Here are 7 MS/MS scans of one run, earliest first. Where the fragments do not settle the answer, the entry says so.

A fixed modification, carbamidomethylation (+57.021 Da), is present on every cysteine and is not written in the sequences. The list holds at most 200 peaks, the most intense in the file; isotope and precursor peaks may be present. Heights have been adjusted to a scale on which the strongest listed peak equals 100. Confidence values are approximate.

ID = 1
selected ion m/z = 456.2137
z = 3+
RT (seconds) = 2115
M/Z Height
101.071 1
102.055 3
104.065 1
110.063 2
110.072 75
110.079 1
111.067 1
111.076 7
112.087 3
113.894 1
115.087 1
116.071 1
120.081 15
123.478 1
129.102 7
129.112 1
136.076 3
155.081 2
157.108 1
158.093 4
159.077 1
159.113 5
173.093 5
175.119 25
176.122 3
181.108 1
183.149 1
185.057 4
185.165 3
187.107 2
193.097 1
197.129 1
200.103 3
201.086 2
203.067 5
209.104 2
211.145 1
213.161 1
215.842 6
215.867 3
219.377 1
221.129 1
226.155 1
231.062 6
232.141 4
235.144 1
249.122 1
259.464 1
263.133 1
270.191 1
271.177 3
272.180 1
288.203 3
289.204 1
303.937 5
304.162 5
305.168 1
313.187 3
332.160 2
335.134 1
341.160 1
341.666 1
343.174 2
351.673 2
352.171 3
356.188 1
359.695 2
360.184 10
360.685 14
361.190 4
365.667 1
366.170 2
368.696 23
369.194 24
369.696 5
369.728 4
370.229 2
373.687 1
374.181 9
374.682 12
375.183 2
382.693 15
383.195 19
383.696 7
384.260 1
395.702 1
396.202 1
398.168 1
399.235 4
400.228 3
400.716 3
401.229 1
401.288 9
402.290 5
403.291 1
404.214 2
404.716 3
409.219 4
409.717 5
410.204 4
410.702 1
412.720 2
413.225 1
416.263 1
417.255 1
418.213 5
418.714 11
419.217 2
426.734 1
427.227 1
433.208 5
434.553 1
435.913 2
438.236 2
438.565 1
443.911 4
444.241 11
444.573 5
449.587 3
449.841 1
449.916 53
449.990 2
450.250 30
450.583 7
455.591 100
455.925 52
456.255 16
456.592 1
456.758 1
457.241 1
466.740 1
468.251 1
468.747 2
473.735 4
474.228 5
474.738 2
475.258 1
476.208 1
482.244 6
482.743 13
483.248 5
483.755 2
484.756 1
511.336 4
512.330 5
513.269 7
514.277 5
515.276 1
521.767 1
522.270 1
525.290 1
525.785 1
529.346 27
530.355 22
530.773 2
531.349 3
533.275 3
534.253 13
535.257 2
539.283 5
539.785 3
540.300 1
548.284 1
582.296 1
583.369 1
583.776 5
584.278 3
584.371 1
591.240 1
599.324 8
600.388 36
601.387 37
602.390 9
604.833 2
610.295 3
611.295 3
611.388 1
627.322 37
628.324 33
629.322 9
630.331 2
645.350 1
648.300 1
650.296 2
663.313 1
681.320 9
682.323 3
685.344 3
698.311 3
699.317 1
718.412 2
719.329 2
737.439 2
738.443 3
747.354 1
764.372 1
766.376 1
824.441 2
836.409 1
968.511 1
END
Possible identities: {"AEGYNLKDEDGR": "90%"}
Calculated mass: 1365.6161 Da
Intensity explained: 6%
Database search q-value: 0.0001
Source protein: Serine/threonine-protein phosphatase 2A 55 kDa regulatory subunit B delta isoform (Ppp2r2d, Q925E7)
Neutral mass: 1365.619 Da
Annotation:
- 175.12: y1
- 583.78: y10^2
- 173.09: a2
- 158.09: y1-17
- 473.74: y8^2
- 232.14: y2
- 176.12: y1+i
- 102.06: imm(E)
- 112.09: imm(R-17)
- 584.28: y10^2+i
- 136.08: imm(Y)
- 719.33: y6
- 201.09: b2
- 157.11: y1-18
- 129.11: imm(R)
- 591.24: y5
- 476.21: y4
- 648.30: b6
Likely also present: RLENNHAQLLR (3+, m/z 455.26): b2 270.19, y2 288.20, b3 399.24, y3 401.29, y4 529.35, b5 627.32, y6 737.44

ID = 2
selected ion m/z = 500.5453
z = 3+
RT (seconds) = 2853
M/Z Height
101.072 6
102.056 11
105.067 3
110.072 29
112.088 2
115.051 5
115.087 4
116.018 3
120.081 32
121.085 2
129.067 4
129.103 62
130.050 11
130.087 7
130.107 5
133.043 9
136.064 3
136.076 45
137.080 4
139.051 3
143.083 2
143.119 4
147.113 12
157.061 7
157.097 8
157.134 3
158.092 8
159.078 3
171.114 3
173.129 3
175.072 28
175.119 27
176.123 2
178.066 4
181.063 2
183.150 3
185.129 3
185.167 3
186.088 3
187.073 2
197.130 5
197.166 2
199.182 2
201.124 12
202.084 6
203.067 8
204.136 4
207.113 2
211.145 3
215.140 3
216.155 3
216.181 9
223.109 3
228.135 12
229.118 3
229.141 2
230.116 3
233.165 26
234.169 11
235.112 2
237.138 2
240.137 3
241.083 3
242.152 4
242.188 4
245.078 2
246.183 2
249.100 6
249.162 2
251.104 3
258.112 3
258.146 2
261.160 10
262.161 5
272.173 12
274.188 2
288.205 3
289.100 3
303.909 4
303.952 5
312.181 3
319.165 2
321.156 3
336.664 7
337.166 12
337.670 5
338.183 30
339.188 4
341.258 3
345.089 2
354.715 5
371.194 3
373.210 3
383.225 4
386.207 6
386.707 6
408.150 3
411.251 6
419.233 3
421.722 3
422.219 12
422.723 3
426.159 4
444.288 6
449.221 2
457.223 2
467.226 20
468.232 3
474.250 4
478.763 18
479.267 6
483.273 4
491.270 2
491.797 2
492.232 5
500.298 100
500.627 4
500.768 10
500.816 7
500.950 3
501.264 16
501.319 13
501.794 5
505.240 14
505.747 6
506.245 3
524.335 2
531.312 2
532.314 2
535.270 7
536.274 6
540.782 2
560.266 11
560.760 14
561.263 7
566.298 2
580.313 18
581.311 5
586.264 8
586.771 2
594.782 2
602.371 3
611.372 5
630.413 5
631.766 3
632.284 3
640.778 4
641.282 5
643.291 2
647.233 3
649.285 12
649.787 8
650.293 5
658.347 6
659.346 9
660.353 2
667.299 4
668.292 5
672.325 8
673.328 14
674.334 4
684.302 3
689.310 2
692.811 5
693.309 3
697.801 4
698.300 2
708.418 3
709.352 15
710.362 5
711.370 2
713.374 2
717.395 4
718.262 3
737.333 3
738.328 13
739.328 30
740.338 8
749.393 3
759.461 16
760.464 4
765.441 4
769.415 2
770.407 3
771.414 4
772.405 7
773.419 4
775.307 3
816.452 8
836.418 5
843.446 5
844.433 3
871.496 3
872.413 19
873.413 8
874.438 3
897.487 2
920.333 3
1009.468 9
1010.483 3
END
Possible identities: {"DSCQHYEIEYR": "99%"}
Calculated mass: 1498.6147 Da
Intensity explained: 29%
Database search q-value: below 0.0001
Source protein: BAR/IMD domain-containing adapter protein 2-like 2 (Baiap2l2, Q80Y61)
Neutral mass: 1498.614 Da
Annotation:
- 136.08: imm(Y)
- 338.18: y2
- 110.07: imm(H)
- 175.07: a2
- 175.12: y1
- 467.23: y3
- 872.41: y6
- 580.31: y4
- 709.35: y5
- 505.24: y7^2
- 560.76: y8-17^2
- 649.29: y9^2
- 102.06: imm(E)
- 560.27: y8-18^2
- 1009.47: y7
- 133.04: imm(C(cam))
- 158.09: y1-17
- 649.79: y9^2+i
- 873.41: y6+i
- 203.07: b2
- 561.26: y8-17^2+i
- 101.07: imm(Q)
- 641.28: y9-17^2+i
- 581.31: y4+i
- 692.81: y10^2
- 650.29: y9^2+2i
- 426.16: int. CQH
- 339.19: y2+i
- 137.08: imm(Y)+i
- 640.78: y9-17^2
- 693.31: y10^2+i
- 920.33: b7
- 321.16: y2-17
- 468.23: y3+i
- 449.22: y3-18
- 176.12: y1+i
- 112.09: imm(R-17)
- 345.09: b3-18

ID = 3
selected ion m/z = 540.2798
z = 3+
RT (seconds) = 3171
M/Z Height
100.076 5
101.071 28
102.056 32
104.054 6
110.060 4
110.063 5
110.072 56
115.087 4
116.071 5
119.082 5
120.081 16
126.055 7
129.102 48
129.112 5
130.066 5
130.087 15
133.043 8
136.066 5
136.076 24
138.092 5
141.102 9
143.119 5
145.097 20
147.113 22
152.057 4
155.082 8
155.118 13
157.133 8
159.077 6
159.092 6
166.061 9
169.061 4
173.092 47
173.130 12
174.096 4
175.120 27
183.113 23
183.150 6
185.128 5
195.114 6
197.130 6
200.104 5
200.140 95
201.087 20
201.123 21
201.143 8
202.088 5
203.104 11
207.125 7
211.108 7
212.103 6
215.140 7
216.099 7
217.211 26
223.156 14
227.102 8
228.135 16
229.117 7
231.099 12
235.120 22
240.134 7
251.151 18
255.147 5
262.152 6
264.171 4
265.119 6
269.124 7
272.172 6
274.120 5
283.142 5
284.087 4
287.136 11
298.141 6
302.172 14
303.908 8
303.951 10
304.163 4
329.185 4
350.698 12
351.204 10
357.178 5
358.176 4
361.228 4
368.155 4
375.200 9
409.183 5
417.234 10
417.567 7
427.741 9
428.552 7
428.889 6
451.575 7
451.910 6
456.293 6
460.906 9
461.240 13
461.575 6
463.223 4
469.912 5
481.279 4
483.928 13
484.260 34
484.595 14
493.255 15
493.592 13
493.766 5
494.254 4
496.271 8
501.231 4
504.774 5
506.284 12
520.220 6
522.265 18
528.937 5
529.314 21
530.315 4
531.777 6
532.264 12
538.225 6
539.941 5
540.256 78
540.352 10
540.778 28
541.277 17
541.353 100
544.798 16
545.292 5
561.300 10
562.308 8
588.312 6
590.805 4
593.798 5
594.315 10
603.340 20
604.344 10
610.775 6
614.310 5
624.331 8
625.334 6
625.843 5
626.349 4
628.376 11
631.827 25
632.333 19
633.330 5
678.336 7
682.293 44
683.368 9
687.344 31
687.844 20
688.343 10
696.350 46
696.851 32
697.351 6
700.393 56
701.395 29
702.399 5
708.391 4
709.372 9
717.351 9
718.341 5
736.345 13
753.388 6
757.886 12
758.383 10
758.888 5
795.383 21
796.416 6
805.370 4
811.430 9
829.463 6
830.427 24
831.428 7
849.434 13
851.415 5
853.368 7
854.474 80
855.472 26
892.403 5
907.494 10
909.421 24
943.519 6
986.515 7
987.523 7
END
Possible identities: {"NLESSPHPEVPAVSR": "99%"}
Calculated mass: 1617.8111 Da
Intensity explained: 26%
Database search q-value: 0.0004
Source protein: Golgin subfamily A member 4 (Golga4, Q91VW5)
Neutral mass: 1617.818 Da
Annotation:
- 200.14: a2
- 854.47: y8
- 110.07: imm(H)
- 696.35: y13^2
- 102.06: imm(E)
- 696.85: y13^2+i
- 687.34: y13-18^2
- 175.12: y1
- 855.47: y8+i
- 631.83: y12^2
- 529.31: y5
- 687.84: y13-18^2+i
- 632.33: y12^2+i
- 228.14: b2
- 544.80: y10^2
- 628.38: y6
- 688.34: y13-18^2+2i
- 427.74: y8^2
- 496.27: y9^2
- 201.14: a2+i
- 211.11: b2-17
- 697.35: y13^2+2i
- 588.31: y11^2
- 262.15: y2
- 409.18: int. SSPH
- 357.18: b3
- 530.32: y5+i
- 329.19: a3
Likely also present: ATNLCFAER (2+, m/z 541.26): b2 173.09, b3 287.14, y2 304.16, y3 375.20, y4 522.27, y6 795.38, y7 909.42

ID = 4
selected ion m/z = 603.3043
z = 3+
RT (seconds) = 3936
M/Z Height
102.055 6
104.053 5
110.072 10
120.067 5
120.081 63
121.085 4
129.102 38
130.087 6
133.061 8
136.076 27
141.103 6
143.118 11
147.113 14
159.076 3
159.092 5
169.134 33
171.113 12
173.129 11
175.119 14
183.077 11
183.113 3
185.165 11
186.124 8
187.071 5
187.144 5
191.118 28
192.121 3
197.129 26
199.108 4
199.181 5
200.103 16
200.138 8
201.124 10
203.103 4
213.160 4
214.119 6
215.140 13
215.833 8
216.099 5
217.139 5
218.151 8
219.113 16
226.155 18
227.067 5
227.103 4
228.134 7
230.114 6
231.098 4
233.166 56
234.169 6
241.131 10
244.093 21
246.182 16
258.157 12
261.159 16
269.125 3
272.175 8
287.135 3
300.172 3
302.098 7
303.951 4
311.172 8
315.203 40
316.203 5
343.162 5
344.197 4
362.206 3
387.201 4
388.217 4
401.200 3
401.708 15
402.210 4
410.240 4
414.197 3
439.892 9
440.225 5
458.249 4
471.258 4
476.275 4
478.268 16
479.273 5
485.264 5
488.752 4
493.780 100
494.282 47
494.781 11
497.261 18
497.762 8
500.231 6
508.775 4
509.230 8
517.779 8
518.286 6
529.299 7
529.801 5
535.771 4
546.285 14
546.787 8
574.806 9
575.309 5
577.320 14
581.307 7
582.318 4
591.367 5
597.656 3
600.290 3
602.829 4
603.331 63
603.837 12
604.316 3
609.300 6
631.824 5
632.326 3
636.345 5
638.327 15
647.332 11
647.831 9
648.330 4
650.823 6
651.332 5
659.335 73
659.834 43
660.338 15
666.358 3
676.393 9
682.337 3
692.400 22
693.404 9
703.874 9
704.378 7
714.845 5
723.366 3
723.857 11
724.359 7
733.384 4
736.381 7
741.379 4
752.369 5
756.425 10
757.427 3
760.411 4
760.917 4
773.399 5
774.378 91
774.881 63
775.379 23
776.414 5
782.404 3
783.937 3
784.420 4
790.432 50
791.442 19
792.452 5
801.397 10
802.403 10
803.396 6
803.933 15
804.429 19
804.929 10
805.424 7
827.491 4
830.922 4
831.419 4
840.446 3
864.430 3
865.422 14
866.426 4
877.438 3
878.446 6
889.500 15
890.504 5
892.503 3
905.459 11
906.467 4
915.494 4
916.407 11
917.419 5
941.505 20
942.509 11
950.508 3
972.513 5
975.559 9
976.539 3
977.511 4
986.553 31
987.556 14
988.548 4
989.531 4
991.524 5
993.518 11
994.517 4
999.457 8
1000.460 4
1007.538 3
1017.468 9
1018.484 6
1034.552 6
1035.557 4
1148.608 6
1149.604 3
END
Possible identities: {"FITEPEGATEMGTLRR": "90%"}
Calculated mass: 1806.8934 Da
Intensity explained: 23%
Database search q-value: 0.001
Source protein: Cingulin (Cgn, P59242)
Neutral mass: 1806.891 Da
Annotation:
- 774.38: b7
- 659.34: y12^2
- 120.08: imm(F)
- 233.17: a2
- 659.83: y12^2+i
- 775.38: b7+i
- 261.16: b2
- 660.34: y12^2+2i
- 546.29: y10^2
- 175.12: y1
- 723.86: y13^2
- 546.79: y10^2+i
- 517.78: y9^2
- 724.36: y13^2+i
- 650.82: y12-17^2
- 1034.55: y9
- 230.11: int. GAT
- 518.29: y9^2+i
- 234.17: a2+i
- 102.06: imm(E)
- 714.85: y13-18^2
- 104.05: imm(M)
- 830.92: y15^2
- 831.42: y15^2+i
- 344.20: b3-18
- 1035.56: y9+i
- 121.09: imm(F)+i
- 508.78: y9-18^2
- 362.21: b3
Likely also present: TRPPEGYDTVTLYPKA (3+, m/z 603.31): y2 218.15, b2 258.16, y3 315.20, y4 478.27, b5 581.31, b6 638.33, y6 692.40, b7 801.40, y9 1007.54, b9 1017.47

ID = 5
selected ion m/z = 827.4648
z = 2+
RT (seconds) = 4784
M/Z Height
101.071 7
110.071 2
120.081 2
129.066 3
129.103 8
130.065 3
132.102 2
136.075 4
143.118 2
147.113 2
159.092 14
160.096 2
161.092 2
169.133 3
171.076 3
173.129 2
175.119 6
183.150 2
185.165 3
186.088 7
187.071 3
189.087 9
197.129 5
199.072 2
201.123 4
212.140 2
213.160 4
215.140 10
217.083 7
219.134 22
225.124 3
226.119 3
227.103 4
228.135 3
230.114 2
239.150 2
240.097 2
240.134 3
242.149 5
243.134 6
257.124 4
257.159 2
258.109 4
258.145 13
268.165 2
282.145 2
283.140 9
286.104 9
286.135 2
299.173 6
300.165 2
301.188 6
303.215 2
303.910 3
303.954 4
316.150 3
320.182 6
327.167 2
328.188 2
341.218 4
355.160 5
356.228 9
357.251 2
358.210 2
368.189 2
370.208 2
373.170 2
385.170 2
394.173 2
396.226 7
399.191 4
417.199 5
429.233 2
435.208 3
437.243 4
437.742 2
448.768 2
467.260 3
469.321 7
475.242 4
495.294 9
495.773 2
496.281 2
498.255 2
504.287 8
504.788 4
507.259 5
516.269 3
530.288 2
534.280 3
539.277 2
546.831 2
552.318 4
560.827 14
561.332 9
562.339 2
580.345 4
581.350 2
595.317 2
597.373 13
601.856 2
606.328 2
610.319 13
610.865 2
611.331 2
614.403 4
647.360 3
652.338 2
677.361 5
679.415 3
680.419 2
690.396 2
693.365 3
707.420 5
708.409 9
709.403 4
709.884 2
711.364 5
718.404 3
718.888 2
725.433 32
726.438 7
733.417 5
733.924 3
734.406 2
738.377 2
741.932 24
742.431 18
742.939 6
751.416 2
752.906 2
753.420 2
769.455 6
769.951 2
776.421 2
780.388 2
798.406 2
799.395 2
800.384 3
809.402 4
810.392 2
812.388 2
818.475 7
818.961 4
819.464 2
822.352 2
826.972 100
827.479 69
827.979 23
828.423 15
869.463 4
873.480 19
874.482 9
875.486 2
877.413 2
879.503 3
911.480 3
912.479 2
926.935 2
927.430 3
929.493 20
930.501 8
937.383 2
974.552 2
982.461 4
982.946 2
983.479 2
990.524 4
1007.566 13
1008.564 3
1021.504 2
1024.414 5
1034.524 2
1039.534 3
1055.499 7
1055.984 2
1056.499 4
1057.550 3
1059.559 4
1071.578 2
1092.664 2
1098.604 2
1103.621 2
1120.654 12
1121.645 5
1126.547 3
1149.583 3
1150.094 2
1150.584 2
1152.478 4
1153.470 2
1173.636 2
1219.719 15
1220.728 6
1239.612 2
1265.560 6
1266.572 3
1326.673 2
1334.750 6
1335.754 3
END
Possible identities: {"KQVLQQPGQLVDTSL": "99%"}
Calculated mass: 1652.9097 Da
Intensity explained: 41%
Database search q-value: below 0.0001
Source protein: Ankyrin repeat and SAM domain-containing protein 4B (Anks4b, Q8K3X6)
Neutral mass: 1652.915 Da
Annotation:
- 725.43: b6
- 219.13: y2
- 929.49: y9
- 1219.72: b11
- 560.83: b10^2
- 1007.57: b9
- 597.37: b5
- 610.32: int. PGQLVD
- 1120.65: b10
- 189.09: int. TS
- 283.14: int. QPG
- 708.41: b6-17
- 495.29: int. PGQLV
- 356.23: b3
- 561.33: b10^2+i
- 930.50: y9+i
- 504.29: b9^2
- 726.44: b6+i
- 469.32: b4
- 186.09: int. GQ
- 217.08: int. DT
- 101.07: imm(Q)
- 818.48: precursor-18^2
- 396.23: int. PGQL
- 320.18: y3
- 1220.73: b11+i
- 1334.75: b12
- 299.17: int. GQL
- 707.42: b6-18
- 417.20: y4-18
- 242.15: int. LQ
- 201.12: y2-18
- 818.96: precursor-17^2
- 580.35: b5-17
- 990.52: b9-17
- 341.22: int. QVL
- 213.16: int. VL
- 257.12: int. QQ
- 552.32: b10-17^2
- 709.40: b13-18^2
- 504.79: b9^2+i
- 316.15: int. VDT
- 1008.56: b9+i
- 911.48: y9-18
- 718.40: b13^2
- 467.26: int. LQQP
- 226.12: int. QP
- 879.50: b8
- 534.28: y5
- 435.21: y4
- 185.17: int. VL-28
- 240.13: b2-17
- 516.27: y5-18
- 1039.53: y10-18
- 171.08: int. TS-18
- 1057.55: y10
- 647.36: y6
- 228.14: int. QV
- 1335.75: b12+i
- 912.48: y9-18+i
- 495.77: b9-17^2
- 132.10: y1
- 257.16: b2
- 161.09: int. TS-28
- 328.19: int. LVD
- 370.21: int. LQQ
- 752.91: b14-18^2
- 819.46: precursor-17^2+i
- 1103.62: b10-17
- 429.23: int. LVDT
- 239.15: b2-18
- 581.35: b5-17+i
- 199.07: int. DT-18
- 601.86: b11-17^2
- 709.88: b13-17^2
Likely also present: SGILEQTGATTGVLQSDTMDHYR (3+, m/z 827.40): y1 175.12, b3 258.15, y3 475.24, y7 937.38, y8 1024.41, y9 1152.48, y10 1265.56

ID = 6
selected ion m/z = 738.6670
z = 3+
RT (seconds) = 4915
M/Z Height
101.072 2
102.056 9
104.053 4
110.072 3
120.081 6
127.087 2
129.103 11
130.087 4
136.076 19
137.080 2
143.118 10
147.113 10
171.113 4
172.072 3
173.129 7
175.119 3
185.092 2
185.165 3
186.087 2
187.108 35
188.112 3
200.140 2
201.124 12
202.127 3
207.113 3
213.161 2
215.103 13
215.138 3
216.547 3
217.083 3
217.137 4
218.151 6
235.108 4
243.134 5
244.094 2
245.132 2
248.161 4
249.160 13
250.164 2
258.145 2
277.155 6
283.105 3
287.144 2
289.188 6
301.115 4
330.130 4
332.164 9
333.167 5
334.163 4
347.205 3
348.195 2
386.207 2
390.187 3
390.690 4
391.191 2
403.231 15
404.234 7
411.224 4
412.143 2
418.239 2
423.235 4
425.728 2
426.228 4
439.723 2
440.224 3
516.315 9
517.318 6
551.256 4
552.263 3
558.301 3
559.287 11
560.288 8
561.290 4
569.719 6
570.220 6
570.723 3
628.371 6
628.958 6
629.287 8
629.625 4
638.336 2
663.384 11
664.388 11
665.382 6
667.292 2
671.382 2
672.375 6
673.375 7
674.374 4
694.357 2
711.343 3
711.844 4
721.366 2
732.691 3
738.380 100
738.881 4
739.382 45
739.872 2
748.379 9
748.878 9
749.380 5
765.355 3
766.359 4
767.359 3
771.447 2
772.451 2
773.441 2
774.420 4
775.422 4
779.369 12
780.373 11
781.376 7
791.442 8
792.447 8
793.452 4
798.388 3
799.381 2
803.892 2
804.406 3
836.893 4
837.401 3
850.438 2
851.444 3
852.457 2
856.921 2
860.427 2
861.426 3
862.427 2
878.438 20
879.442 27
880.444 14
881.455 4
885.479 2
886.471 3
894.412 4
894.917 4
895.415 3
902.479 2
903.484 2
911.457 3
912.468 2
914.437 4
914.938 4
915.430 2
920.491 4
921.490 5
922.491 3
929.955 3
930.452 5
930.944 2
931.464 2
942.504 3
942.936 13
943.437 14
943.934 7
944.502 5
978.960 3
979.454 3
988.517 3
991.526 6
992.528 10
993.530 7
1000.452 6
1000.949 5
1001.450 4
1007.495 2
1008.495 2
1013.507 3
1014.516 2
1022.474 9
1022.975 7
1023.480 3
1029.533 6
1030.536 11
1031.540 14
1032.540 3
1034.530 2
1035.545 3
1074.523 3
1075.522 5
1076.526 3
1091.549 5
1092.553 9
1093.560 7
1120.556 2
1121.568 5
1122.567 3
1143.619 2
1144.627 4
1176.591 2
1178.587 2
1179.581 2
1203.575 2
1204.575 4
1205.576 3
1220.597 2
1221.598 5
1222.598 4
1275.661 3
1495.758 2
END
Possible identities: {"DVDPDCAQHYQDVLFYTK": "90%"}
Calculated mass: 2212.9735 Da
Intensity explained: 19%
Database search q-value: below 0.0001
Source protein: Ras GTPase-activating-like protein IQGAP2 (Iqgap2, Q3UQ44)
Neutral mass: 2212.979 Da
Annotation:
- 187.11: a2
- 136.08: imm(Y)
- 943.44: y15^2+i
- 215.10: b2
- 942.94: y15^2
- 129.10: y1-18
- 147.11: y1
- 629.29: y15^3+i
- 943.93: y15^2+2i
- 120.08: imm(F)
- 628.96: y15^3
- 1000.45: y16^2
- 1000.95: y16^2+i
- 411.22: y3
- 130.09: y1-17
- 894.41: y14^2
- 1001.45: y16^2+2i
- 629.63: y15^3+2i
- 330.13: b3
- 894.92: y14^2+i
- 836.89: y13^2
- 248.16: y2
- 837.40: y13^2+i
- 188.11: a2+i
- 895.42: y14^2+2i
- 110.07: imm(H)
- 558.30: y4
- 885.48: y7
- 721.37: y11^2
- 101.07: imm(Q)
- 1176.59: y9
- 137.08: imm(Y)+i
- 671.38: y5
Likely also present: LGEHNIDVLEGNEQFINAAK (3+, m/z 737.71): b2 171.11, y2 218.15, y3 289.19, y4 403.23, y5 516.32, b5 551.26, y6 663.38, b7 779.37, y7 791.44, b8 878.44, y8 920.49, b9 991.53, y9 1034.53, y10 1091.55, y11 1220.60

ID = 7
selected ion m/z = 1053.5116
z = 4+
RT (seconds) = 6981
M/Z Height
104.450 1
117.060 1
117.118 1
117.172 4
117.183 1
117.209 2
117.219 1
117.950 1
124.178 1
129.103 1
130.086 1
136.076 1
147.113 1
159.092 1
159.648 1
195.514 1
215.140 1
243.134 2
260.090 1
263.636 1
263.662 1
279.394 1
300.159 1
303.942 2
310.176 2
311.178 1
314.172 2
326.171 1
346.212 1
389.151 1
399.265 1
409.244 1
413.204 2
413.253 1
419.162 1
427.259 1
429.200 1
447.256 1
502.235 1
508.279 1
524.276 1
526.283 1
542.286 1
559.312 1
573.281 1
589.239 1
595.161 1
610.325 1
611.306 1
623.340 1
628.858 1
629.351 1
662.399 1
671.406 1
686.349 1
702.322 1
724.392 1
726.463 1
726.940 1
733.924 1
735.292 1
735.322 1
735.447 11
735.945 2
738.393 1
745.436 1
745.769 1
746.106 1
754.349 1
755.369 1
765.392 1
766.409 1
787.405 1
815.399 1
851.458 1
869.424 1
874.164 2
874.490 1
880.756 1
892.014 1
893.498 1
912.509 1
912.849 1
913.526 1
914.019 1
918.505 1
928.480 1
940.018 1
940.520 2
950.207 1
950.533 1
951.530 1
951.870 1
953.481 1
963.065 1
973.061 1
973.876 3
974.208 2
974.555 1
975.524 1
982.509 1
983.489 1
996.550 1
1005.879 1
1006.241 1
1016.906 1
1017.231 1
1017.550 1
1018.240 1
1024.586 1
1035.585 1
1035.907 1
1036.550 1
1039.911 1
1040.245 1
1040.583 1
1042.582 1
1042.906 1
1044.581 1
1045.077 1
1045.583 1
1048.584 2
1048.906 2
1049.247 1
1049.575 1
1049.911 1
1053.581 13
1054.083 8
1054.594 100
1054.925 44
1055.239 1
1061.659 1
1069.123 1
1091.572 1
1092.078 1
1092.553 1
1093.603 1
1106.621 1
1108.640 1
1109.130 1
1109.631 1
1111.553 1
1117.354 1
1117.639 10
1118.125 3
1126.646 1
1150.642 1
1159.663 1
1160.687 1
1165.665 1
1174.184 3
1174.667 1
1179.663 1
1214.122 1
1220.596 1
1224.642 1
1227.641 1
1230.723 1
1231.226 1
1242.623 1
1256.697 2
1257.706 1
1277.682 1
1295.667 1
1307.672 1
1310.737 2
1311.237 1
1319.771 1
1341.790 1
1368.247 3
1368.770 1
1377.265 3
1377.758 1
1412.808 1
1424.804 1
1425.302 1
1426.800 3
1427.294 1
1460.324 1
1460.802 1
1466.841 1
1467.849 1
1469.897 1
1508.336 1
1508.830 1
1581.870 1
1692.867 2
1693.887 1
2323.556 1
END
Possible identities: {"QLHQSCQTDDGEDDLKKGTQLLEIYALEIQMYTAQK": "60%"}
Neutral mass: 4210.017 Da
Annotation:
- 147.11: y1
- 129.10: y1-18
- 136.08: imm(Y)
- 982.51: y8
- 1111.55: y9
- 130.09: y1-17
- 869.42: y7
- 1295.67: y11
- 1224.64: y10
- 447.26: y4
- 346.21: y3
- 610.33: y5
- 880.76: b23^3

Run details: Organism of origin: Mus musculus. Conditions of this sample: genotype: wild type; health: healthy. Proteins were subjected to digestion with trypsin. The instrument was Q Exactive HF-X, and the fragmentation method was HCD.